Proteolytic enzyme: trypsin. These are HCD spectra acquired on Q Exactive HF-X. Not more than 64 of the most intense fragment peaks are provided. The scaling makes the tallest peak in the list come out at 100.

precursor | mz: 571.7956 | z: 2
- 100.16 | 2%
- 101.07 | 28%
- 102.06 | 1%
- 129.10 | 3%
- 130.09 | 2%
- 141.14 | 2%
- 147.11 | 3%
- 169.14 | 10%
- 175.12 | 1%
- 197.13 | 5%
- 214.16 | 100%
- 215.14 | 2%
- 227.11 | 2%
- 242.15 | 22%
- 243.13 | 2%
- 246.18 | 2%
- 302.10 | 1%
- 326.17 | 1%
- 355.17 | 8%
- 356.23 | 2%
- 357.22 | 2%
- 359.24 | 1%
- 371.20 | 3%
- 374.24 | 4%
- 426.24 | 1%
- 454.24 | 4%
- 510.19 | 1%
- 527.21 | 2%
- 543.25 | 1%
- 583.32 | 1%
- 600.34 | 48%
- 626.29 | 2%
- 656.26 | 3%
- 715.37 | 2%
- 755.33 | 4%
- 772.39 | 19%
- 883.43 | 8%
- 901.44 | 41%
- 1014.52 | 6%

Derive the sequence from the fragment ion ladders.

The precursor ion at m/z 571.7956 carries charge 2+, so its neutral mass is 1141.577 Da.

y ladder (C-terminus first), start = water + proton (19.018):
y1 147.11: +128.09 = K
y2 246.18: +99.07 = V
y3 374.24: +128.06 = Q
y5 600.34: +226.10 = a mass that would fit E + P
y6 715.37: +115.03 = D
y7 772.39: +57.02 = G
y8 901.44: +129.05 = E
y9 1014.52: +113.08 = L/I
Delta mass, final y ion to intact peptide (MH+): 128.06 = a mass that would fit Q, or A + G

b-ion ladder, read starting at the N-terminus, from a single proton (1.007):
b2 242.15: +241.14 = a mass that would fit L/I + Q
b3 371.20: +129.05 = E
b5 543.25: +172.05 = a mass that would fit D + G

These steps get as far as [gap 128.06]LEGD[gap 226.10]QVK, leaving the gaps open. L stands for leucine or isoleucine, which have the same mass.

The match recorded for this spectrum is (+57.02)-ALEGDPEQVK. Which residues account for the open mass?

128.06: (+57.02)-A, 128.059 by calculation
226.10: PE, 226.095 by calculation
The peptide's calculated mass is 1141.562 Da.

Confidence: 85%
Peak identities: a1 101.07, imm. E 102.06, y1-H2O 129.10, y1-NH3 130.09, y1 147.11, a2 214.16, PE internal 227.11, b2 242.15, y2 246.18, EGD internal 302.10, PEQ internal 355.17, y3-H2O 356.23, y3-NH3 357.22, b3 371.20, y3 374.24, PEQV internal 454.24, b5 543.25, y5-NH3 583.32, y5 600.34, y6 715.37, y7 772.39, y8-H2O 883.43, y8 901.44, y9 1014.52